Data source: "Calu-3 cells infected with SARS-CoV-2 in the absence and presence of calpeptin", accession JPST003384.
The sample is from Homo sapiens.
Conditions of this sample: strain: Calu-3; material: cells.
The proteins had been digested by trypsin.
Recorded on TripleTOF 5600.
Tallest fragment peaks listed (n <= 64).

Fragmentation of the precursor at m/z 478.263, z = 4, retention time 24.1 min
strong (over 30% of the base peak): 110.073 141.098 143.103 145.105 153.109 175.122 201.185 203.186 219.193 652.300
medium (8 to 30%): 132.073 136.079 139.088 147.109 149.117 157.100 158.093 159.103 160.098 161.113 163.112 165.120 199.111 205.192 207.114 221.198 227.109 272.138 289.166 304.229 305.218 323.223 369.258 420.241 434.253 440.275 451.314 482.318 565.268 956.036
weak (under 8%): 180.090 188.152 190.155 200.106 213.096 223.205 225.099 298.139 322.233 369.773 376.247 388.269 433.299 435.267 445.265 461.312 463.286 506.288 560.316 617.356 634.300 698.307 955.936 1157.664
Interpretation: (+304.21)-K(+304.21)PEASHSFENR
Confidence in the match: confident, 99%
Modified residues: an iTRAQ 8-plex tag on the N-terminus and an iTRAQ 8-plex tag on K1
Calculated mass: 1909.0267 Da
Bonds covered: 3 of 10
Taxon: Homo sapiens
Precursor neutral mass: 1909.023 Da
Fragment assignments: {"immonium H": 110.07, "y1-NH3": 158.09, "int PEA": 298.14, "b1 2+": 369.26, "y4": 565.27, "y5": 652.30}